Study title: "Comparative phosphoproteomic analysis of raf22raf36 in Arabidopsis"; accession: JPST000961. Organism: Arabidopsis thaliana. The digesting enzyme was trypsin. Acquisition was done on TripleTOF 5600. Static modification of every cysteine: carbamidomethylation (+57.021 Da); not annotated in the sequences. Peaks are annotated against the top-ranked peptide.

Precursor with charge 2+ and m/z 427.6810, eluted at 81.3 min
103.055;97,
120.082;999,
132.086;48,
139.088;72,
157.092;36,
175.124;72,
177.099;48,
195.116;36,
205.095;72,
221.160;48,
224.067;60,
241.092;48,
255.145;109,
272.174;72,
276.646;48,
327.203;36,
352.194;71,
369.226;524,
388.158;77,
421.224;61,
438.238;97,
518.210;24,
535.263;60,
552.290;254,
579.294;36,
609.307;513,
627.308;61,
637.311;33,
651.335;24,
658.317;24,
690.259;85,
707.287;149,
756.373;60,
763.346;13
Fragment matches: 120.08 (immonium F); 177.10 (a2); 205.10 (b2); 255.15 (y2-17); 272.17 (y2); 276.65 (y5-98(2+)); 352.19 (y3-17); 369.23 (y3); 388.16 (b4-98); 438.24 (y4-98); 518.21 (y4-18); 552.29 (y5-98); 609.31 (y6-98); 690.26 (y6-17); 707.29 (y6)
Putative peptide: FGNS(ph)PPR - 99%
Calculated monoisotopic mass: 853.3484 Da | Mass error: -1.1 ppm | Matched intensity: 77% | Residues whose order the peaks leave open: N3-S4, P6-R7